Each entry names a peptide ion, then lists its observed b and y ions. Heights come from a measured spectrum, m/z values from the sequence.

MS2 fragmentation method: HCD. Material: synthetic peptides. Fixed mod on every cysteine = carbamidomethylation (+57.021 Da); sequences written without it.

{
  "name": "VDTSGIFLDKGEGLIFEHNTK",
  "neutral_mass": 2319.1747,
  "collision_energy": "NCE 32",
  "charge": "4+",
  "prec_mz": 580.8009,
  "m_z": [1244.63, 1187.61, 1058.56, 1003.02, 959.51, 931.00, 888.46, 874.45, 800.92, 775.37, 773.41, 744.38, 725.36, 720.36, 702.70, 686.86, 669.02, 640.01, 628.30, 622.82, 583.31, 529.79, 499.26, 444.73, 388.19, 362.20, 248.16, 215.10, 147.11],
  "y": [21, 5, 12, 25, 29, 17, 37, 97, 27, 100, 5, 28, 5, 5, 10, 14, 20, 9, 30, 7, 12, 10, 33, 23, 25, 16, 5, 60, 21],
  "label": ["y11", "y10", "y9", "y18 2+", "y17 2+", "y16 2+", "y7", "y15 2+", "y14 2+", "y6", "b15 2+", "y13 2+", "b20 3+", "b7", "y19 3+", "y12 2+", "y18 3+", "y17 3+", "y5", "y11 2+", "y15 3+", "y9 2+", "y4", "y7 2+", "y6 2+", "y3", "y2", "b2", "y1"]
}

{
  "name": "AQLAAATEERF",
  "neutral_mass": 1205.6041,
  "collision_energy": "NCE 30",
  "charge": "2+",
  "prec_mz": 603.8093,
  "m_z": [1007.52, 894.43, 823.39, 752.36, 681.32, 580.27, 526.30, 504.26, 455.26, 451.23, 384.22, 322.19, 313.19, 200.10],
  "y": [60, 71, 61, 37, 23, 7, 1, 2, 4, 9, 10, 5, 44, 100],
  "label": ["y9", "y8", "y7", "y6", "y5", "y4", "b6", "y9 2+", "b5", "y3", "b4", "y2", "b3", "b2"]
}

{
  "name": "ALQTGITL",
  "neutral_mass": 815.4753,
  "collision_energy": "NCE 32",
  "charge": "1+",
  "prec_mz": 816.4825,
  "m_z": [685.39, 632.36, 584.34, 504.30, 471.26, 414.23, 346.23, 313.19, 233.15, 185.13],
  "y": [13, 10, 33, 15, 100, 33, 4, 64, 59, 36],
  "label": ["b7", "y6", "b6", "y5", "b5", "b4", "y3", "b3", "y2", "b2"]
}

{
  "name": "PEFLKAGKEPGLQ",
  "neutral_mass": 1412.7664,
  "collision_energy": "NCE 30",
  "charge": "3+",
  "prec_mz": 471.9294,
  "m_z": [1000.55, 927.53, 871.50, 799.43, 743.41, 728.39, 686.39, 671.37, 658.86, 634.36, 615.35, 594.34, 577.81, 549.30, 543.28, 520.81, 500.78, 487.26, 464.27, 436.26, 414.23, 374.17, 343.70, 308.18, 260.16, 227.10, 147.08],
  "y": [3, 3, 2, 11, 1, 9, 3, 2, 11, 25, 6, 12, 16, 3, 2, 4, 8, 14, 8, 2, 61, 46, 6, 1, 11, 66, 100],
  "label": ["b9", "y9", "b8", "y8", "b7", "y7", "b6", "y6", "y12 2+", "b12 2+", "b5", "y11 2+", "b11 2+", "b10 2+", "y5", "y10 2+", "b9 2+", "b4", "y9 2+", "b8 2+", "y4", "b3", "b6 2+", "b5 2+", "y2", "b2", "y1"]
}

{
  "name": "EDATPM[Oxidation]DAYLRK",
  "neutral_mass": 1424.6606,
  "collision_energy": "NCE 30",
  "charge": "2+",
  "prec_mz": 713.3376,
  "m_z": [1181.60, 1110.56, 1009.51, 912.46, 765.43, 650.40, 648.82, 591.30, 579.36, 555.78, 505.26, 417.16, 416.30, 316.11, 303.21, 245.08, 147.11],
  "y": [2, 7, 94, 7, 14, 16, 7, 14, 8, 16, 100, 15, 5, 24, 7, 14, 2],
  "label": ["y10", "y9", "y8", "y7", "y6", "y5", "y11 2+", "y10 2+", "y4", "y9 2+", "y8 2+", "b4", "y3", "b3", "y2", "b2", "y1"]
}

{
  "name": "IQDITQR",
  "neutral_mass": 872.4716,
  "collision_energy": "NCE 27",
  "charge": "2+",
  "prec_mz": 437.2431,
  "m_z": [760.39, 632.34, 517.31, 404.23, 380.70, 357.18, 303.18, 242.15, 175.12],
  "y": [19, 100, 17, 18, 4, 10, 4, 19, 4],
  "label": ["y6", "y5", "y4", "y3", "y6 2+", "b3", "y2", "b2", "y1"]
}

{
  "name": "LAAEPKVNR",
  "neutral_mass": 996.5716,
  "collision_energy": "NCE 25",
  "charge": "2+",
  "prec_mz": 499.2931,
  "m_z": [813.46, 613.38, 442.75, 407.23, 385.21, 307.19, 256.17, 185.13],
  "y": [33, 100, 44, 56, 22, 11, 22, 22],
  "label": ["y7", "y5", "y8 2+", "y7 2+", "b4", "y5 2+", "b3", "b2"]
}

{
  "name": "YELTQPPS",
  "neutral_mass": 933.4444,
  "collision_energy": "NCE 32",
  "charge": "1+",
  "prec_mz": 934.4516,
  "m_z": [635.30, 507.24, 406.20, 300.16, 293.11, 203.10],
  "y": [2, 3, 8, 100, 23, 29],
  "label": ["b5", "b4", "b3", "y3", "b2", "y2"]
}